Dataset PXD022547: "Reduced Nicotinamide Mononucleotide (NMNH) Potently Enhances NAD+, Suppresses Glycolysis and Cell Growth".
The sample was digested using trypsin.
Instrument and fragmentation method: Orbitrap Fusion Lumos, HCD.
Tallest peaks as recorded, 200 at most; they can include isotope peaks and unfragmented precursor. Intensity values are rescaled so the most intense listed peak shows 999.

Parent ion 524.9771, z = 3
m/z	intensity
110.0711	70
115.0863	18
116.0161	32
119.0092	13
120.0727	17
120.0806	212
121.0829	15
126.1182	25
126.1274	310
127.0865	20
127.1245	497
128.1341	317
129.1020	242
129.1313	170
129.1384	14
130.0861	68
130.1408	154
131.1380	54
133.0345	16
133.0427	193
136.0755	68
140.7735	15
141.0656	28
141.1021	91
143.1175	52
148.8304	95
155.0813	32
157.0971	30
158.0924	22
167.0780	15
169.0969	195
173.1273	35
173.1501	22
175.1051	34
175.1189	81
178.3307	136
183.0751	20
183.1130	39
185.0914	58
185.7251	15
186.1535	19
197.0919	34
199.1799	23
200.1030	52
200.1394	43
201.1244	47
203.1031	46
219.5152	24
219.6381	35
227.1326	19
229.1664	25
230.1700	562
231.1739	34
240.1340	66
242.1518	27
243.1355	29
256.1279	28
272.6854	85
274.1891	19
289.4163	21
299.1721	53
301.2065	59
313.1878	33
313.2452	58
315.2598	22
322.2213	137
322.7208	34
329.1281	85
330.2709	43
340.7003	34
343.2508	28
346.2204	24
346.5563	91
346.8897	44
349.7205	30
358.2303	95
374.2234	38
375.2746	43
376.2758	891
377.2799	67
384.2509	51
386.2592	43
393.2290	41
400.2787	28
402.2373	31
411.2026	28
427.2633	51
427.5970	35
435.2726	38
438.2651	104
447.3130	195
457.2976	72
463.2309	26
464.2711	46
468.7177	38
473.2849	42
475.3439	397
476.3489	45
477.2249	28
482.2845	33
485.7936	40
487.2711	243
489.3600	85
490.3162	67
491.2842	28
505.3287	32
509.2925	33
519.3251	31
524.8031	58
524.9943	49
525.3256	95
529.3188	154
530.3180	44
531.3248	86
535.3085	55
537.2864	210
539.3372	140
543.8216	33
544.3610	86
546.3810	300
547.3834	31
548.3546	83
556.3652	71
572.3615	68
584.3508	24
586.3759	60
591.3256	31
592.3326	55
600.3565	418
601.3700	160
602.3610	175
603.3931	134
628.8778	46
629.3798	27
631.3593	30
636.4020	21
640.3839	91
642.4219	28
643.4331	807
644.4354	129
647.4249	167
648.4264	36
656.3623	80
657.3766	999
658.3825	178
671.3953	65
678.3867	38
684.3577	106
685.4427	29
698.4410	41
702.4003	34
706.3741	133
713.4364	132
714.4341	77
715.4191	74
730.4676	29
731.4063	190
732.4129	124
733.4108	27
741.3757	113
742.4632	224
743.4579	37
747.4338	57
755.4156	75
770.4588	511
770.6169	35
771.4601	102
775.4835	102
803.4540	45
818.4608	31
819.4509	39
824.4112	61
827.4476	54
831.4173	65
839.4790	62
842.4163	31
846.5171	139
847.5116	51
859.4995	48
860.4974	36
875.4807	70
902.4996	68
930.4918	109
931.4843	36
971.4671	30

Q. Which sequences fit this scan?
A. [TMT6plex]-QELGIC[Carbamidomethyl]PAVK[TMT6plex]
How sure: 0.99
Next best: n/a

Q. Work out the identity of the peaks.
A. tag reporter (126.1182), tag reporter (126.1274), tag reporter (127.1245), tag reporter (128.1341), tag reporter (129.1313), tag reporter (129.1384), tag reporter (130.1408), tag reporter (131.1380), imm C(cam) (133.0427), int(PA-CO) (141.1021), int(PA) (169.0969), tag ion (230.1700), tag ion isotope (231.1739), int(EL) (243.1355), y4++ (322.2213), y4++ isotope (322.7208), int(C[Carbamidomethyl]PA) (329.1281), b1 (358.2303), y1 (376.2758), y1 isotope (377.2799), y5++ (402.2373), y2 (475.3439), y2 isotope (476.3489), b2 (487.2711), y3 (546.3810), y3 isotope (547.3834), a3 (572.3615), b3 (600.3565), a4 (629.3798), y4 (643.4331), y4 isotope (644.4354), b4 (657.3766), b4 isotope (658.3825), a5 (742.4632), b5 (770.4588), b5 isotope (771.4601), a6 (902.4996), b6 (930.4918)

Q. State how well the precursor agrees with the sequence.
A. A theoretical m/z of 524.9776 puts the error at -1.0 ppm.

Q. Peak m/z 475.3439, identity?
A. m/z 475.3439 is y2: the last 2 residues (VK), charge 1+.

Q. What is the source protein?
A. Multifunctional protein CAD (CAD, P27708), residues 892 to 901.

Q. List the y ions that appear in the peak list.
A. y1, y2, y3, y4 and y5.